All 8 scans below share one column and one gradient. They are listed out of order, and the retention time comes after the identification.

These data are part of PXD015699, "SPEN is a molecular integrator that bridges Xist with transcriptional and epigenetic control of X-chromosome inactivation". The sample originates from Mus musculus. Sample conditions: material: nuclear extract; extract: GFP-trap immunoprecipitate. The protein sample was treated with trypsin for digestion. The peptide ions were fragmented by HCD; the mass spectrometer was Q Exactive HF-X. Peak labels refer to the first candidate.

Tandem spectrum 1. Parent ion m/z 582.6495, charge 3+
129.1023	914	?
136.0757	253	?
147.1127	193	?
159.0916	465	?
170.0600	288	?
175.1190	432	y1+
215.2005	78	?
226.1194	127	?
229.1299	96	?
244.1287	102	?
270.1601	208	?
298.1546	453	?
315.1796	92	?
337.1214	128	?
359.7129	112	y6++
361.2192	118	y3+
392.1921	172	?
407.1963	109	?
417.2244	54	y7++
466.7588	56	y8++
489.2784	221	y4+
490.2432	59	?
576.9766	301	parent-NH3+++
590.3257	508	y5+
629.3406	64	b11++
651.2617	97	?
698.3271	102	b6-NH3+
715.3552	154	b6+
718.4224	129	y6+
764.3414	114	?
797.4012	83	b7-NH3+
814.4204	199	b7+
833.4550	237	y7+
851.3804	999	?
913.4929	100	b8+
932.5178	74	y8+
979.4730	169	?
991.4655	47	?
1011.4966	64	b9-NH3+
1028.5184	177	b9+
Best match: QGMRLEVVDKTQVSR
Est. probability: 0.99
Also possible: none in contention
Retention time: 34.4 min

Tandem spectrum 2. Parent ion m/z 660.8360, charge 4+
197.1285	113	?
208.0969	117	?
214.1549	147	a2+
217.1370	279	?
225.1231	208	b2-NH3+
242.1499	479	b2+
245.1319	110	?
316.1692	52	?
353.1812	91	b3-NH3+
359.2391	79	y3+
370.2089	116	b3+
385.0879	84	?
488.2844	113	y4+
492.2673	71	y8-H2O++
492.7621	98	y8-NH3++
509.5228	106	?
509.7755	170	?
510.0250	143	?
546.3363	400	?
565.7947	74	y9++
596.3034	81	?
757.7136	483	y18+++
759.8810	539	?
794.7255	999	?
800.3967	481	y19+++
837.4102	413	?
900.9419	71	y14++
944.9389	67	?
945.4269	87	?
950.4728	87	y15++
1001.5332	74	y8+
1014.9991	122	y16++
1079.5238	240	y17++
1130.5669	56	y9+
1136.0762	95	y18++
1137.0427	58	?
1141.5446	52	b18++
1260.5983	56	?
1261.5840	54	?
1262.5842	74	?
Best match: LQQLEEVRQQEEEQQKEELAR
Est. probability: 0.99
Also possible: none in contention
Retention time: 41.3 min

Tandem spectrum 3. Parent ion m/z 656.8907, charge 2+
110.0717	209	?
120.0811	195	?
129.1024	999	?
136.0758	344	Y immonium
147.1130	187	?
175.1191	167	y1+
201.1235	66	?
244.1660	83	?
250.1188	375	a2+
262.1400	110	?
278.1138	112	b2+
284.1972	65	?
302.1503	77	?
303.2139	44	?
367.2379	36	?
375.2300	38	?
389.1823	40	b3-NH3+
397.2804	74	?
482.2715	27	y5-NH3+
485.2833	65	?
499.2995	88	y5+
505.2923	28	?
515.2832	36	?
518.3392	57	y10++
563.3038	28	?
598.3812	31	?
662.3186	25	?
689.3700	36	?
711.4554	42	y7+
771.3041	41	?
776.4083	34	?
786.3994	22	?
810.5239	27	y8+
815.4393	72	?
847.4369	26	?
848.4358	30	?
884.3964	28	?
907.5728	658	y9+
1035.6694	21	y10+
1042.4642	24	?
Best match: NYKPVIVPGLGR
Est. probability: 0.99
Also possible: none in contention
Retention time: 46.6 min

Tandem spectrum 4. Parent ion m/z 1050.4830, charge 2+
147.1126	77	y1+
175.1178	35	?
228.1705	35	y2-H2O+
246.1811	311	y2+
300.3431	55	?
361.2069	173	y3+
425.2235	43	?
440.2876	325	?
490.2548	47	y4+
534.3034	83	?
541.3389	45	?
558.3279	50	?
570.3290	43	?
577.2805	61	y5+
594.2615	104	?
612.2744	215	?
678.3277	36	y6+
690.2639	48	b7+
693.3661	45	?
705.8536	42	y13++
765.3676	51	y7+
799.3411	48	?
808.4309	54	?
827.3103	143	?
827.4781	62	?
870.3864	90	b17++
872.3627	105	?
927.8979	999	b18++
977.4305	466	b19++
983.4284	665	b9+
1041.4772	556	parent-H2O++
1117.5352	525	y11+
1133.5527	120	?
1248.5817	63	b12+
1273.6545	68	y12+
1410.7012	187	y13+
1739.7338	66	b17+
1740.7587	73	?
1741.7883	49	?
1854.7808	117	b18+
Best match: GSQNSSEHRPPASSTSEDVK
Est. probability: 0.99
Also possible: none in contention
Retention time: 18.7 min

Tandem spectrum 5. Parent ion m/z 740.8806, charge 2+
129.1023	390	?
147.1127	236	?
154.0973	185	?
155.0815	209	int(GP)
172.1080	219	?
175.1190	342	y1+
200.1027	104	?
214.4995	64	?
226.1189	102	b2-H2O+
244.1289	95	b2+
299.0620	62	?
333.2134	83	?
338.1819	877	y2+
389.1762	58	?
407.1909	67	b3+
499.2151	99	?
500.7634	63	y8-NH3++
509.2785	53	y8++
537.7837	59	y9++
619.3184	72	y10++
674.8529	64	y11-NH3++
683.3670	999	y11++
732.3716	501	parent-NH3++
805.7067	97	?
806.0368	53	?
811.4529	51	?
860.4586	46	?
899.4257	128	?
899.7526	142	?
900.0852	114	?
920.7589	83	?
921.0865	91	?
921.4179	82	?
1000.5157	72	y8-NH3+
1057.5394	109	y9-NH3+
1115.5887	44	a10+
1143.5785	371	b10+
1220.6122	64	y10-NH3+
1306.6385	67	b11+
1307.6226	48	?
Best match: DKYGPPVRTEYR
Est. probability: 0.99
Also possible: none in contention
Retention time: 28.5 min

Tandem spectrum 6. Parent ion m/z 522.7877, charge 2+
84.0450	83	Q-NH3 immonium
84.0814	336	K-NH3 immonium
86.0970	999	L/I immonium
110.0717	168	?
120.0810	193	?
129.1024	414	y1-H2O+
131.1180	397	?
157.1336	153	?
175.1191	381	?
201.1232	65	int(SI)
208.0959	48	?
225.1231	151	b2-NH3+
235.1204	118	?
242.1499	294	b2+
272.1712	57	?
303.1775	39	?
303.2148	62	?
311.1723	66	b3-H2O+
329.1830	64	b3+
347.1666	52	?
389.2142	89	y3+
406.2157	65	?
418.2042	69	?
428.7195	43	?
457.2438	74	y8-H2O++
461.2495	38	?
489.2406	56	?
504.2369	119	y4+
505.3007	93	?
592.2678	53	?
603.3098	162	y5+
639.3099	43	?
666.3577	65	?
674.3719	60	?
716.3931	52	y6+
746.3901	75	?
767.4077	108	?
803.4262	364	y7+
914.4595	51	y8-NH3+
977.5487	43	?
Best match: LQSIVDNQK
Est. probability: 0.99
Also possible: none in contention
Retention time: 28.7 min

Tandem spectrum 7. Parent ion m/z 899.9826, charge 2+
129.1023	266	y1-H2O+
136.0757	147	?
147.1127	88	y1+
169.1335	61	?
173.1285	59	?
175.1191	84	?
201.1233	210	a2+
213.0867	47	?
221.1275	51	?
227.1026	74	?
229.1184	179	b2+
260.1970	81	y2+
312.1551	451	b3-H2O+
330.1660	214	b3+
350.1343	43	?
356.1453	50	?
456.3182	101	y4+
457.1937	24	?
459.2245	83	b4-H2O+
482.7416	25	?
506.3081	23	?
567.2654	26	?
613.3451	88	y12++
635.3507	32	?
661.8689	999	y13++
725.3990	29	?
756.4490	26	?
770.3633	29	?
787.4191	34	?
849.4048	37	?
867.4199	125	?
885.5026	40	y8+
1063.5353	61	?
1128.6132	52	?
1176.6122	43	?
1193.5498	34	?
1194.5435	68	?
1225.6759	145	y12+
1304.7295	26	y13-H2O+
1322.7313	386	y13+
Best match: DITFPPGSVEATQPVLK
Est. probability: 0.99
Also possible: none in contention
Retention time: 76.2 min

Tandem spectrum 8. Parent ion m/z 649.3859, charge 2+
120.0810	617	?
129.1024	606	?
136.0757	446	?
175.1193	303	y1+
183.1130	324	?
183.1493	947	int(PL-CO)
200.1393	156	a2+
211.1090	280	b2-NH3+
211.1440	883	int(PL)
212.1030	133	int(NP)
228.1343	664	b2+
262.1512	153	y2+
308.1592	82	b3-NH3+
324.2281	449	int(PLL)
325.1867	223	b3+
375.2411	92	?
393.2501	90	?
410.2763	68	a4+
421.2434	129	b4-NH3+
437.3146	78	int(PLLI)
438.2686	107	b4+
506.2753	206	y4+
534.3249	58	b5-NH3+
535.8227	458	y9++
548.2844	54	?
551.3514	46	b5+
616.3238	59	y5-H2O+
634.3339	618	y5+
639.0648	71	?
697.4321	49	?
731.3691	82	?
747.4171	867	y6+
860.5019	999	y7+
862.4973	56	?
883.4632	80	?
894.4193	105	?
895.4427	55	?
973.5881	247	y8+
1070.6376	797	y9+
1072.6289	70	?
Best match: LNPLLIQMLSR
Est. probability: 0.99
Also possible: none in contention
Retention time: 82.1 min